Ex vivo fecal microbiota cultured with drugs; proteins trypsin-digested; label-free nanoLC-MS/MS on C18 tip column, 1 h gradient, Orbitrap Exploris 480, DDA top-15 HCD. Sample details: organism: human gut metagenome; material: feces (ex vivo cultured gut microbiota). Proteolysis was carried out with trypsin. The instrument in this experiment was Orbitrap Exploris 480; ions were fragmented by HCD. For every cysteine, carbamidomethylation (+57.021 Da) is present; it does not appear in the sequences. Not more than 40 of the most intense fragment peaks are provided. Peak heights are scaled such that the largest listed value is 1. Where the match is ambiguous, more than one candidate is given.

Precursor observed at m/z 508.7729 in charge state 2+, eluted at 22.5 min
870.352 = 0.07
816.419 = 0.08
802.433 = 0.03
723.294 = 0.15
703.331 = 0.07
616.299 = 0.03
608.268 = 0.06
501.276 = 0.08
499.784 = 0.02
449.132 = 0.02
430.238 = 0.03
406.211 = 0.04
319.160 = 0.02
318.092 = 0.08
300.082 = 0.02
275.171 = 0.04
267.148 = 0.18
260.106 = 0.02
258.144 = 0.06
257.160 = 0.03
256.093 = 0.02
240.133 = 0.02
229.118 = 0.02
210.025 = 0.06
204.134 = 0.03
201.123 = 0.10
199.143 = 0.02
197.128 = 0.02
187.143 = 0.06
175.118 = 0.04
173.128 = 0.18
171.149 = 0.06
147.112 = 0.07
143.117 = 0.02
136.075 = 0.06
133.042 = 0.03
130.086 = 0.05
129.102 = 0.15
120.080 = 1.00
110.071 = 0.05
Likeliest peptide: SILSDAPTGR (0.99)
Mods: none | Molecular formula: C42H73N13O16 | Precursor mass error: +1.4 ppm | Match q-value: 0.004 | Precursor neutral mass: 1015.531 Da | Residues whose order the peaks leave open: S1-I2, P7-G9
Assigned peaks:
ion	m/z
a2	173.13
b2	201.12
y8	816.42
y5	501.28
y7	703.33
y1	175.12
y4	430.24
y6	616.30